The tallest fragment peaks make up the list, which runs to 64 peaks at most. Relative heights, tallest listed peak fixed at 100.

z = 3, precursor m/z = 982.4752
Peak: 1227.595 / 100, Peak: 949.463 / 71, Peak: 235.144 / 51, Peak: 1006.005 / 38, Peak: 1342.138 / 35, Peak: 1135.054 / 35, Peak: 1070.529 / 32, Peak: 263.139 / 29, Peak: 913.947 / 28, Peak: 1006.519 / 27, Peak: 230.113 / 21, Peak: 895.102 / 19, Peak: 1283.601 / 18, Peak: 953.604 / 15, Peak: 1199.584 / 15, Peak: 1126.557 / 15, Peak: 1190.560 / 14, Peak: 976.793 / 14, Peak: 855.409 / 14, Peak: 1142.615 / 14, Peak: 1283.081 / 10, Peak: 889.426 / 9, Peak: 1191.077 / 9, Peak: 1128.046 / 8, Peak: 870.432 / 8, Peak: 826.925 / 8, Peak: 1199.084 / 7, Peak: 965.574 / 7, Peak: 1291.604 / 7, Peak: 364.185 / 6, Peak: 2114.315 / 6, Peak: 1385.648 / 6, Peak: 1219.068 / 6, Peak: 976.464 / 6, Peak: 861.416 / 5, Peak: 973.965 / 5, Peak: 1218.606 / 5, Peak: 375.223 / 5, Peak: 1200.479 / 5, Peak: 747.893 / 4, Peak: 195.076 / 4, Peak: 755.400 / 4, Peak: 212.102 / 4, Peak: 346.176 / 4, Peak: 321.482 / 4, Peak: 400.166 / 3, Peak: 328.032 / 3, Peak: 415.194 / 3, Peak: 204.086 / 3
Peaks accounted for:
375.223: y3 +VEK
861.416: y8
747.893: y13++
826.925: y15++ +GT
870.432: y16++ +S
913.947: y17++ +S
949.463: y18++ +A
1006.005: y19++ +I
1070.529: y20++ +E
1135.054: y21++ +E
1199.084: y22++ +Q
1227.595: y23++ +G
1291.604: y24++ +Q
1342.138: y25++ +T
895.102: y25+++
263.139: b2 +YV
364.185: b3 +T
1126.557: y21-NH3++
1190.560: y22-NH3++
1218.606: y23-H2O++
1219.068: y23-NH3++
1283.081: y24-NH3++
346.176: b3-H2O
235.144: a2
976.464: p-H2O+++
976.793: p-NH3+++
212.102: internal-TQ-H2O
230.113: internal-TQ
415.194: internal-TQGQ
1199.584: y22++ isotope
Shortlist: {"YVTQGQEEIASSGTSYLNRTEAANVEK": "99%"}
Error: -0.4 ppm; Matched intensity: 79%; Bonds covered: 14 of 26; Source protein: Regulator of nonsense transcripts 1 (UPF1, Q92900); Measured neutral mass: 2944.404 Da

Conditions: The sample was taken from Homo sapiens. Sample conditions: material: cell lysate tryptic digest; method: 1D RP UHPLC-MS/MS, 600 min gradient. Fragmented using HCD.